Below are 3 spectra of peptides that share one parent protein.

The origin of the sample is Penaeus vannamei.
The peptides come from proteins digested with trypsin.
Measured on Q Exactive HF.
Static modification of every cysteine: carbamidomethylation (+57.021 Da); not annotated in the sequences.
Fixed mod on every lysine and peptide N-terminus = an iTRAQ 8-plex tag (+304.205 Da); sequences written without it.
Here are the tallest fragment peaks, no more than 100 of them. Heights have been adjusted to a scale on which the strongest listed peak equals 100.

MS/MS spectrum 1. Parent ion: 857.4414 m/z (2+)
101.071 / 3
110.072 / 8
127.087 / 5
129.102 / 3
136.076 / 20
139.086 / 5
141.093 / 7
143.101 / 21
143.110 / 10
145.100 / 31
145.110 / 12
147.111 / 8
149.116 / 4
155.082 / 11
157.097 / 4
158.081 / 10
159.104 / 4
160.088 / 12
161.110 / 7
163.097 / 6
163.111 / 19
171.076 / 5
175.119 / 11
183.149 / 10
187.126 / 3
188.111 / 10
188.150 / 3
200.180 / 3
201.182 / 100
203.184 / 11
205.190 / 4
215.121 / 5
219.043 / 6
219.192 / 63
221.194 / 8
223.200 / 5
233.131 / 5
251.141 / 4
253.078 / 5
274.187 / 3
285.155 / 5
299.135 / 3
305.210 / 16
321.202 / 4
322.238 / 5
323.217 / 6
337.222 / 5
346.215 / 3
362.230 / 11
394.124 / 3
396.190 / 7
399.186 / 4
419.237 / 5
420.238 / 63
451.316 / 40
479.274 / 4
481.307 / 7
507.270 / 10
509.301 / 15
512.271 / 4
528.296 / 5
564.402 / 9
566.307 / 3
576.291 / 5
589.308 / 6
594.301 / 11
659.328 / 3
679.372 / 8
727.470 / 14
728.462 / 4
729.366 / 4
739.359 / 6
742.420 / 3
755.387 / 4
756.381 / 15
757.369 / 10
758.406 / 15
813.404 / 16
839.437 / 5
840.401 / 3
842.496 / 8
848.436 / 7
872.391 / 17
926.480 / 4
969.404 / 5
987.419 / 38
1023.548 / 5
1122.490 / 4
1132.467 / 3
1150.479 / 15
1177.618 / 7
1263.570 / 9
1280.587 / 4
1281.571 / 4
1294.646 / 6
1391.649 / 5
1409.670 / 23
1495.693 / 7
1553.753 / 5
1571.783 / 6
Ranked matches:
- DSSYDDYLK	99%
Matched peaks:
| m/z | ion |
|---|---|
| 451.316 | y(1) +K |
| 564.402 | y(2) +L |
| 727.470 | y(3) +Y |
| 842.496 | y(4) +D |
| 1294.646 | y(8) |
| 420.238 | b(1) +D |
| 507.270 | b(2) +S |
| 594.301 | b(3) +S |
| 757.369 | b(4) +Y |
| 872.391 | b(5) +D |
| 987.419 | b(6) +D |
| 1150.479 | b(7) +Y |
| 1263.570 | b(8) +L |
| 576.291 | b(3)-H2O |
| 739.359 | b(4)-H2O |
| 969.404 | b(6)-H2O |
| 1132.467 | b(7)-H2O |
| 479.274 | a(2) |
| 566.307 | a(3) |
| 729.366 | a(4) |
| 1122.490 | a(7) |
| 848.436 | prec-H2O^2 |
| 394.124 | internal YDD |
| 136.076 | imm(Y) |
| 305.210 | tag ion |

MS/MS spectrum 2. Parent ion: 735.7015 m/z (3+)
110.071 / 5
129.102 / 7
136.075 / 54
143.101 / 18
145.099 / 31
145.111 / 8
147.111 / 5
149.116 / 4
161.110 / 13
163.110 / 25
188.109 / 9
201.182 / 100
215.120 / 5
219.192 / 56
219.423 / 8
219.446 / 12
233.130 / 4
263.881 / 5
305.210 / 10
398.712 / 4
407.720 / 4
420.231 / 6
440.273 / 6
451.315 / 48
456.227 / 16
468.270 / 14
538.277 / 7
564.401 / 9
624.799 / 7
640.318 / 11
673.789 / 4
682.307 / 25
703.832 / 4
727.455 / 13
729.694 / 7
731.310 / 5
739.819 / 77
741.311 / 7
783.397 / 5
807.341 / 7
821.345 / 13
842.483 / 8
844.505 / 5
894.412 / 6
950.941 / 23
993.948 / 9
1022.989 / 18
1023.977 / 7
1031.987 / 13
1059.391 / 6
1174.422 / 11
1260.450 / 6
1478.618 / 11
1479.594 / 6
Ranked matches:
- YGDRDSSYDDYLK	99%
Matched peaks:
| m/z | ion |
|---|---|
| 451.315 | y(1) +K |
| 564.401 | y(2) +L |
| 727.455 | y(3) +Y |
| 842.483 | y(4) +D |
| 783.397 | y(10)^2 |
| 468.270 | b(1) +Y |
| 640.318 | b(3) +GD |
| 398.712 | b(4)^2 +R |
| 456.227 | b(5)^2 +D |
| 624.799 | b(8)^2 +SSY |
| 682.307 | b(9)^2 +D |
| 1478.618 | b(10) +D |
| 739.819 | b(10)^2 |
| 821.345 | b(11)^2 +Y |
| 894.412 | b(5)-NH3 |
| 673.789 | b(9)-NH3^2 |
| 731.310 | b(10)-NH3^2 |
| 440.273 | a(1) |
| 729.694 | prec-H2O^3 |
| 136.075 | imm(Y) |
| 305.210 | tag ion |

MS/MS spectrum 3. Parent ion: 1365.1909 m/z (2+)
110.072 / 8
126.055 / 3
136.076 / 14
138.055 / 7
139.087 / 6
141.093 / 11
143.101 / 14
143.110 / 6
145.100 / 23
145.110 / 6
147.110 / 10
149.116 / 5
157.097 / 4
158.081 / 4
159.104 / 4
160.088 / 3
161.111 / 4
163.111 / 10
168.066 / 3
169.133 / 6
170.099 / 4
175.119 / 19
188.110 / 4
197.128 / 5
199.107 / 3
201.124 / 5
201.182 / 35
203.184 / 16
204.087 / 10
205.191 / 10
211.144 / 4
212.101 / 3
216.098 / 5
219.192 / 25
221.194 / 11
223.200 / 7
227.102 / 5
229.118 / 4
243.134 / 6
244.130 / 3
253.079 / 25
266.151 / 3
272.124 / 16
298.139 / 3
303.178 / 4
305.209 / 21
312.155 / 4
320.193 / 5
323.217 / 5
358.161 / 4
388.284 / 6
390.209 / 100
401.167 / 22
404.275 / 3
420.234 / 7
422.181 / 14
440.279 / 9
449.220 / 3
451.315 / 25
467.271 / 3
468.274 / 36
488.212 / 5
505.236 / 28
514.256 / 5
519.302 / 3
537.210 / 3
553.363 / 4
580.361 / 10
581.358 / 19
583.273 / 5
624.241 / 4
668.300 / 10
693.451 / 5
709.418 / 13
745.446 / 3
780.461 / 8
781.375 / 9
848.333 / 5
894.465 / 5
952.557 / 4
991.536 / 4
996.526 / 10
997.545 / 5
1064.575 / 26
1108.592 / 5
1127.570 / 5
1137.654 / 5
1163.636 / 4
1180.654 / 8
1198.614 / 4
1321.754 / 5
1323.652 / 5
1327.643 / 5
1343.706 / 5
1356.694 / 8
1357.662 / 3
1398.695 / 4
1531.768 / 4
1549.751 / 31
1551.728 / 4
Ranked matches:
- YIQATDMAEASYECVLEK	99%
Matched peaks:
| m/z | ion |
|---|---|
| 451.315 | y(1) +K |
| 580.361 | y(2) +E |
| 693.451 | y(3) +L |
| 952.557 | y(5) +CV |
| 1531.768 | y(10) |
| 468.274 | b(1) +Y |
| 581.358 | b(2) +I |
| 709.418 | b(3) +Q |
| 780.461 | b(4) +A |
| 996.526 | b(6) +TD |
| 1127.570 | b(7) +M |
| 1198.614 | b(8) +A |
| 1327.643 | b(9) +E |
| 1398.695 | b(10) +A |
| 1064.575 | y(6)-NH3 |
| 440.279 | a(1) |
| 553.363 | a(2) |
| 1356.694 | prec-NH3^2 |
| 272.124 | internal AEA |
| 136.076 | imm(Y) |

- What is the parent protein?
  Cofilin/actin-depolymerizing factor (C7M84_014722, A0A3R7Q305).

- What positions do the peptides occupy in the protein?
  YGDRDSSYDDYLK (42-54), DSSYDDYLK (46-54), YIQATDMAEASYECVLEK (124-141).

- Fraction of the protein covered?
  The peptides cover 31 of the 148 residues, i.e. 21%.